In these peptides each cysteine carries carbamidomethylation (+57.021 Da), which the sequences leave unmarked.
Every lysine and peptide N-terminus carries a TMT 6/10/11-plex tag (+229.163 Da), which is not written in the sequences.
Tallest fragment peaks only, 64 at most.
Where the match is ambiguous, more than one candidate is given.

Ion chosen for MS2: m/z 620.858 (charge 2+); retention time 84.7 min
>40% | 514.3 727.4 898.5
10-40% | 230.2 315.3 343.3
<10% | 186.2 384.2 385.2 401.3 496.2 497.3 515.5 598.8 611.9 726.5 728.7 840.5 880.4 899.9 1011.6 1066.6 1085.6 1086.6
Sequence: IPTADLPER
Posterior probability: 99%
Molecular formula: C52[13C]4H94N13[15N]O17
Monoisotopic mass: 1239.7026 Da
Bond coverage: 4 of 8
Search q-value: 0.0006
Source protein: Decapping nuclease (PAPYR_6546, A0ABQ8UGG1)
Taxon: Paratrimastix pyriformis
Residues the ladder does not order: P2-D5, P7-E8
What each peak is:
514.3  y4
898.5  y8
343.3  b1
727.4  b5
840.5  b6
1066.6  b8
384.2  y3-NH3
496.2  y4-H2O
497.3  y4-NH3
880.4  y8-H2O
315.3  a1 or y5^2+
611.9  precursor-H2O^2+
385.2  y3-NH3 isotope
515.5  y4 isotope

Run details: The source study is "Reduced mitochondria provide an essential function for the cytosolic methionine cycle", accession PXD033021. Sample origin: Paratrimastix pyriformis. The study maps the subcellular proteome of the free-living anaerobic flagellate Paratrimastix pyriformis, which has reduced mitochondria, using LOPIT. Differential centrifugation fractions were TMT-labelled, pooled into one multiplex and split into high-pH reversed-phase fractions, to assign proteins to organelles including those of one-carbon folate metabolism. Conditions of this sample: material: cells; tmt channels: differential centrifugation subcellular fractions (LOPIT). The digest was prepared with trypsin. Note that the data were acquired on Orbitrap Fusion with CID fragmentation. The fragment scans are low resolution (about ±0.5 m/z).